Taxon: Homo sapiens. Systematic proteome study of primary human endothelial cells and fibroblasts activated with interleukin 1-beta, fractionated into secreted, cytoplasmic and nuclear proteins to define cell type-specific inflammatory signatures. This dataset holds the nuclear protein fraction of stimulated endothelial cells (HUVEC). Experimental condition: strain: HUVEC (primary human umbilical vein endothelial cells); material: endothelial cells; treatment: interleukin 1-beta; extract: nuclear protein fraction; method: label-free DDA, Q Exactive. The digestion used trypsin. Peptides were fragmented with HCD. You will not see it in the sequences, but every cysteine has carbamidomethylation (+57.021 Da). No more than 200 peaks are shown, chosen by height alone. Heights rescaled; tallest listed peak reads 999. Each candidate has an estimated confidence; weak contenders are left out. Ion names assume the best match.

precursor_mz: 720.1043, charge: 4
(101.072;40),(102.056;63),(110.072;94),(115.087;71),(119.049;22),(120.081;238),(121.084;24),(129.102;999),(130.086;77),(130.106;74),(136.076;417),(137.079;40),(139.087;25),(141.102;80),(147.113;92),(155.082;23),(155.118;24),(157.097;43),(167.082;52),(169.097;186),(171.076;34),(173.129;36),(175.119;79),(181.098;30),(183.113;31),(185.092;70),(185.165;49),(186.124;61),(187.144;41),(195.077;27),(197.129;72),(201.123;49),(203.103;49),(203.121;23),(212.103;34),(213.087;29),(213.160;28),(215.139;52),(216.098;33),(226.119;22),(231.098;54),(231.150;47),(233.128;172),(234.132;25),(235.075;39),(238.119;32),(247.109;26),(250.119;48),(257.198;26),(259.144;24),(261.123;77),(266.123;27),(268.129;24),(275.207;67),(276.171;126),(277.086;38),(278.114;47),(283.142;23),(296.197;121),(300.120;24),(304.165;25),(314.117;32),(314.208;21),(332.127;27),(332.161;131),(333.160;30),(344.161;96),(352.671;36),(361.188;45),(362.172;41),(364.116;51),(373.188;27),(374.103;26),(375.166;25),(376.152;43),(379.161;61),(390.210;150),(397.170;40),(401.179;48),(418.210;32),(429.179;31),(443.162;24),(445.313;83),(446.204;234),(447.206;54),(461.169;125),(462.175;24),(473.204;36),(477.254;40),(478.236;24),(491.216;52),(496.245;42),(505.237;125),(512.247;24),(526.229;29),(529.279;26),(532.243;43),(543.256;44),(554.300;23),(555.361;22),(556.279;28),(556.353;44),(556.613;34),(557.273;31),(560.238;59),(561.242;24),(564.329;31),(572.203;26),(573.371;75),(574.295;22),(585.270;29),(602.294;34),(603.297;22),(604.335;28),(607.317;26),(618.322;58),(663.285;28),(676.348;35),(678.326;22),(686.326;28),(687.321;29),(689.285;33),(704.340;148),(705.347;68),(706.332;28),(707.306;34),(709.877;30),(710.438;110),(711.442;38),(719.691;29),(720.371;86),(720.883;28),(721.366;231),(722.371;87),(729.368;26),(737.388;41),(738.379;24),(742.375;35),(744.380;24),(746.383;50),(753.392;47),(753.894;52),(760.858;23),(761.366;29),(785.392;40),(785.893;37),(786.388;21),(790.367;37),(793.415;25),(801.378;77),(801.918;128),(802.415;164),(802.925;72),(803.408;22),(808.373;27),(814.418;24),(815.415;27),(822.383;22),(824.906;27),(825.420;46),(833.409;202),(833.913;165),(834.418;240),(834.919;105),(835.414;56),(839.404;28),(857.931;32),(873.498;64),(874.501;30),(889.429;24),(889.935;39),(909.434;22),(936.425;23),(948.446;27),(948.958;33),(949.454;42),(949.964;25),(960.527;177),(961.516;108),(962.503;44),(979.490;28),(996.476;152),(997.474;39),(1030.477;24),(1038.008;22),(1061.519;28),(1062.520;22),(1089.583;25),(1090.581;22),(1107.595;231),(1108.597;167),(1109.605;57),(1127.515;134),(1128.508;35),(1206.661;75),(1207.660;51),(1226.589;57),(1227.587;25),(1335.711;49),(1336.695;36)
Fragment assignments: 147.11 y1 +K, 275.21 y2 +K, 445.31 y4 +GL, 573.37 y5 +Q, 710.44 y6 +H, 873.50 y7 +Y, 960.53 y8 +S, 1107.60 y9 +F, 554.30 y9²⁺, 1206.66 y10 +V, 1335.71 y11 +E, 785.39 y13²⁺ +SM[+15.9949], 556.28 y14³⁺ +P, 276.17 b2 +FK, 607.32 b5 +PAY, 304.17 b5²⁺, 361.19 b6²⁺ +N, 129.10 y1-H2O, 130.09 y1-NH3, 257.20 y2-H2O, 556.35 y5-NH3, 1089.58 y9-H2O, 753.39 y13-CH4SO²⁺, 824.91 y14-H2O²⁺, 889.43 y15-H2O²⁺, 889.94 y15-NH3²⁺, 1127.52 y19-NH3²⁺, 259.14 b2-NH3, 704.34 b6-NH3, 352.67 b6-NH3²⁺, 314.12 internal PSM[+15.9949]-H2O, 332.13 internal PSM[+15.9949], 332.16 internal PAY, 344.16 internal PYT-H2O, 362.17 internal PYT, 364.12 internal SM[+15.9949]E, 375.17 internal YNP, 376.15 internal M[+15.9949]EV, 446.20 internal PAYN, 461.17 internal EPSM[+15.9949], 491.22 internal PYTE, 543.26 internal PAYNP, 560.24 internal PSM[+15.9949]EV, 707.31 internal PSM[+15.9949]EVF, 101.07 immonium Q, 102.06 immonium E, 110.07 immonium H, 120.08 immonium F, 136.08 immonium Y, 121.08 immonium F isotope, 130.11 y1-H2O isotope, 137.08 immonium Y isotope, 447.21 internal PAYN isotope, 462.18 internal EPSM[+15.9949] isotope, 556.61 y14³⁺ isotope, 561.24 internal PSM[+15.9949]EV isotope, 705.35 b6-NH3 isotope, 711.44 y6 isotope, 753.89 y13-CH4SO²⁺ isotope, 785.89 y13²⁺ isotope, 786.39 y13²⁺ 2nd isotope, 874.50 y7 isotope, 1090.58 y9-H2O isotope, 1108.60 y9 isotope, 1109.61 y9 2nd isotope, 1207.66 y10 isotope
Proposed sequence: FKPAYNPYTEPSM[+15.9949]EVFSYHQGLKK
Match probability: 99%
Mods: oxidation on M13 | Molecular formula: C134H193N31O38S | Calculated monoisotopic mass: 2876.3844 Da | Explained intensity: 46% | From protein: Phenylalanine--tRNA ligase alpha subunit (FARSA, Q9Y285) | Protein positions: 405-428 | Species: Homo sapiens | Order taken from the database: F1-K2, P3-Y5, P7-E10, S12-M13, G21-L22